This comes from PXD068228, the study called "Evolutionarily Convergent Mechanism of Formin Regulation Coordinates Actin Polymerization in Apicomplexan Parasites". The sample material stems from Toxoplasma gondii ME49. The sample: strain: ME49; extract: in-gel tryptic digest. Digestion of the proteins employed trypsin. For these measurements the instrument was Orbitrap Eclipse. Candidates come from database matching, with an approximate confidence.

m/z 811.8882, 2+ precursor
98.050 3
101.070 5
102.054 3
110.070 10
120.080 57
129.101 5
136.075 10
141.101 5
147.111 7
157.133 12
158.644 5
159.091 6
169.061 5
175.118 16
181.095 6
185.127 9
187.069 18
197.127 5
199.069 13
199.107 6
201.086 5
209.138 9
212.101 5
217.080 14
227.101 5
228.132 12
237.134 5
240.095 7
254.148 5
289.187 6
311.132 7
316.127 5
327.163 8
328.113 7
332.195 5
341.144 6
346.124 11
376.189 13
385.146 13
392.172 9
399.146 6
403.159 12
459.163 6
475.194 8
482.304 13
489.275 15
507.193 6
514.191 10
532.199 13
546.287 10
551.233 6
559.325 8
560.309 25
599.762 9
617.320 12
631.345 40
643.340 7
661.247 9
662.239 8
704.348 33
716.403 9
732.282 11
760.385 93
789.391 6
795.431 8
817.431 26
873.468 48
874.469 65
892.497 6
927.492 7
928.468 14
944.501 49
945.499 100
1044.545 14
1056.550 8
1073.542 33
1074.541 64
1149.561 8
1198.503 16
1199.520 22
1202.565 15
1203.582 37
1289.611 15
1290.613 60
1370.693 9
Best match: EGFSEEAIEAAINSR (secure)
Modified residues: none; Elemental formula: C68H107N19O27; Mass error: +2.1 ppm; Intensity explained: 35%; Source protein: Peptidase M16 inactive domain-containing protein (TGME49_227948, S8G6E0); Neutral mass: 1621.762 Da; Order not fixed by the main ion series: E1-G2, S4-E5, N13-S14
Ion assignments:
175.118 → y1
376.189 → y3
489.275 → y4
560.309 → y5
631.345 → y6
760.385 → y7
873.468 → y8
944.501 → y9
1073.542 → y10
1289.611 → y12
187.069 → b2
169.061 → b2-H2O
316.127 → b3-H2O
403.159 → b4-H2O
532.199 → b5-H2O
661.247 → b6-H2O
732.282 → b7-H2O
102.054 → a1
120.080 → Imm-F
Probable second peptide in the scan: ALFNLTM(ox)QQPTQVQLSAEQAAK (3+), giving y1 147.111, b2 185.127, b3 332.195, y6 617.320, y7 704.348, y8 817.431